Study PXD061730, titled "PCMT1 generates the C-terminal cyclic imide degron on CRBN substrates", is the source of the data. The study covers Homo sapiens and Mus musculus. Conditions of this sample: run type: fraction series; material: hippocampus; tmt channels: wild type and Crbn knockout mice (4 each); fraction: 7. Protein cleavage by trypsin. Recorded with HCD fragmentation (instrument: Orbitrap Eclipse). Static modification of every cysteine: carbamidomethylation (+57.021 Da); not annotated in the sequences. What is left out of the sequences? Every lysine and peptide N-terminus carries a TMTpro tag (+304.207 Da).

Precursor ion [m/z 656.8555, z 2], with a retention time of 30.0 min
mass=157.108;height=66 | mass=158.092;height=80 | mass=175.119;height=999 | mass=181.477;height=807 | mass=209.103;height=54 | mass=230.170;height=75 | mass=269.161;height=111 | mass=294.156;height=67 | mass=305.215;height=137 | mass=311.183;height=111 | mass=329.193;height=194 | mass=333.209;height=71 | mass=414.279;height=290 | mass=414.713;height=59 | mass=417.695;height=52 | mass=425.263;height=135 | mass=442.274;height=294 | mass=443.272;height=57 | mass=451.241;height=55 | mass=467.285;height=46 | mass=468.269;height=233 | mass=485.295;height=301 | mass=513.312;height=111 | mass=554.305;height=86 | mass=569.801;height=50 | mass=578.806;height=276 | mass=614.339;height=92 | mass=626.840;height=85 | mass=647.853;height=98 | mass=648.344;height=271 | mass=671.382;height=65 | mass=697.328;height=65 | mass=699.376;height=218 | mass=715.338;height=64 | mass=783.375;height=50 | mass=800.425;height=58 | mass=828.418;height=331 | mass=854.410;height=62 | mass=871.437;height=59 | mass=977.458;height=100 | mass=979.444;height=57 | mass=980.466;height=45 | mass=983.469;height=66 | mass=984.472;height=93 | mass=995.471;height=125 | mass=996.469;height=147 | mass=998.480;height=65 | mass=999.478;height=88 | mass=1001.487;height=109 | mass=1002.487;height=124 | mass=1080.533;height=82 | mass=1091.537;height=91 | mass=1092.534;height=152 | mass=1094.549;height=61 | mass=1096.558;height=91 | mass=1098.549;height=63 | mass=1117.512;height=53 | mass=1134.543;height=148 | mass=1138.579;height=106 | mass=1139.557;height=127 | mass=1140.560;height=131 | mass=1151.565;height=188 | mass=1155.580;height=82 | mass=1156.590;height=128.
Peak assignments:
y1 175.119
y4 485.295
y5 614.339
y8 871.437
b1 442.274
b2 513.312
b4 699.376
b5 828.418
b5(2+) 414.713
b8(2+) 569.801
y1-H2O 157.108
y1-NH3 158.092
y4-H2O 467.285
y4-NH3 468.269
y7-NH3 783.375
y8-NH3 854.410
a1 414.279
a4 671.382
a5 800.425
precursor-H2O(2+) 647.853
precursor-NH3(2+) 648.344
int PGR 311.183
tag ion 305.215
Proposed sequence: HAGEEPGRR (confidence 98%)
Mods: only the fixed ones
Molecular formula: C48[13C]7H90N18[15N]2O17
Calculated monoisotopic mass: 1311.6968 Da
Precursor mass error: -0.3 ppm
Bond coverage: 5 of 8
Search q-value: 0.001
Protein: Protein bassoon (Bsn, O88737)
Taxon: Mus musculus
Residues whose order the peaks leave open: G3-E4, P6-R8